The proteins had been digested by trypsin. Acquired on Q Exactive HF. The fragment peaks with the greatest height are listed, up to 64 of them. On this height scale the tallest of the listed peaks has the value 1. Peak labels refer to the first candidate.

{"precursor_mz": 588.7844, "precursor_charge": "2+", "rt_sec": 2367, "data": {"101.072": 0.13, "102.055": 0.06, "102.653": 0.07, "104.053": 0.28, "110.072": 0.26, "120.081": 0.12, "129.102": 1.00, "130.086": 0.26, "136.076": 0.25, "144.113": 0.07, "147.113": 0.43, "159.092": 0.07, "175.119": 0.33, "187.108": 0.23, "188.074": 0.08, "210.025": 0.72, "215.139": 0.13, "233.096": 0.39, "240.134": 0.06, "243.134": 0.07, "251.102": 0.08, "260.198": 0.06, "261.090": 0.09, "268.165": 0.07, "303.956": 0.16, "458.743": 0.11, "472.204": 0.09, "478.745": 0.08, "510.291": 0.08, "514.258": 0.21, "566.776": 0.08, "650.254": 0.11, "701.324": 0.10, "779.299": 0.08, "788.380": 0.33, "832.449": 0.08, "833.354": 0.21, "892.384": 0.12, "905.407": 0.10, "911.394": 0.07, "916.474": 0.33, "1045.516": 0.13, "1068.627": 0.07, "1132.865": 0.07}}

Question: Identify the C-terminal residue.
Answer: Residue: lysine (K).

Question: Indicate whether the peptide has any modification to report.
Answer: No, there is none to report.

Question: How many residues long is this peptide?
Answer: It has 9 residues.

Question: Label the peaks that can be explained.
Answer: Imm-E = 102.055 | Imm-M = 104.053 | y_1-H2O = 129.102 | y_1-NH3 = 130.086 | Imm-Y = 136.076 | y_1 = 147.113 | a_2 = 233.096 | y_2 = 260.198 | b_2 = 261.090 | y_7++ = 458.743 | y_4 = 510.291 | y_8-H2O++ = 514.258 | b_5-NH3 = 650.254 | y_6 = 788.380 | y_7 = 916.474 | y_8 = 1045.516

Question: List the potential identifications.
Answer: MEKDYSYLK [0.99]